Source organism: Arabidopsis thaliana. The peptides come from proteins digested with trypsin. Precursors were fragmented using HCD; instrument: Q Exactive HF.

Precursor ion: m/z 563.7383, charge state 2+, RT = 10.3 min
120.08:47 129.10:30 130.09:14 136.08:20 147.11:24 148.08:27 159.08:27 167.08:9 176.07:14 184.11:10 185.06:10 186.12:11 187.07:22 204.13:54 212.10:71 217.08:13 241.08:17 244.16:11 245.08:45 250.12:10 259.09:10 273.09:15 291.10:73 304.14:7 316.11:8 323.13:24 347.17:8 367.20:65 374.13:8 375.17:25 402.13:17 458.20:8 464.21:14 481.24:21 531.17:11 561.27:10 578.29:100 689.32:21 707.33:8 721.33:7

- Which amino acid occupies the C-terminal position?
  Lysine, symbol K.

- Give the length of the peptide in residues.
  9 residues long.

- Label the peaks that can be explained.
  120.08,Imm-F
129.10,y1-H2O
130.09,y1-NH3
136.08,Imm-Y
147.11,y1
148.08,a1
176.07,b1
184.11,internal PN-CO
186.12,y2-H2O
204.13,y2
212.10,internal PN
217.08,internal DE-CO
241.08,internal EE-H2O
245.08,internal DE
259.09,internal EE
273.09,b2-H2O
291.10,b2
367.20,y3
375.17,internal PNY
402.13,b3-H2O
464.21,y4-NH3
481.24,y4
531.17,b4-H2O
561.27,y5-NH3
578.29,y5
689.32,y6-H2O
707.33,y6

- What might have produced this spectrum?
  [+27.9949]-FDEEPNYGK - 0.85; or other - 0.15

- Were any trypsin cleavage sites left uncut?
  Zero missed sites.

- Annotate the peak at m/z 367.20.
  The ion at m/z 367.20 is y3, corresponding to the last 3 residues (YGK), charge 1+.

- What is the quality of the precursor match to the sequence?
  Calculation gives m/z 563.7380, hence an error of +0.5 ppm.

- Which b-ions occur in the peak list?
  b1 and b2.